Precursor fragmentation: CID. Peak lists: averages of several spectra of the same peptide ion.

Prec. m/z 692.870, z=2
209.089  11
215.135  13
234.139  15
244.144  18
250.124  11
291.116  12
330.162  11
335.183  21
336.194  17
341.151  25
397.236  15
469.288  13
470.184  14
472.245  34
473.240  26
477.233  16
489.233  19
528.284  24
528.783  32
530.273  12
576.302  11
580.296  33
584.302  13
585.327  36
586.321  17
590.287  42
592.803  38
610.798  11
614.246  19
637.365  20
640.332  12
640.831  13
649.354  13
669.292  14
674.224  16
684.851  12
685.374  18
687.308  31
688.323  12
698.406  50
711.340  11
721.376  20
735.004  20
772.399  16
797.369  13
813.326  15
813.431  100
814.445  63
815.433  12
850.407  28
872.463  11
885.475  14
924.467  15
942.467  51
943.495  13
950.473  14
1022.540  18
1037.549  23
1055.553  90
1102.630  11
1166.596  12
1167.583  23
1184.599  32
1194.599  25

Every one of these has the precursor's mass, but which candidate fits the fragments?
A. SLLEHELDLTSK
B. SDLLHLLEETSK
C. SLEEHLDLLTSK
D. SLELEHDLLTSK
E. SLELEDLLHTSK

Choice E, SLELEDLLHTSK.

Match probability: 0.99
Identified fragments: 234.139 is y2, 330.162 is b3, 335.183 is y3, 472.245 is y4, 528.284 is y9^2, 576.302 is b10^2, 584.302 is y10-17^2, 585.327 is y5, 586.321 is y5+i, 592.803 is y10^2, 610.798 is b11-18^2, 640.332 is y11-18^2, 640.831 is y11-17^2, 649.354 is y11^2, 669.292 is b6-18, 687.308 is b6, 688.323 is b6+i, 698.406 is y6, 813.431 is y7, 814.445 is y7+i, 924.467 is y8-18, 942.467 is y8, 1037.549 is y9-18, 1055.553 is y9, 1166.596 is y10-18, 1167.583 is y10-17, 1184.599 is y10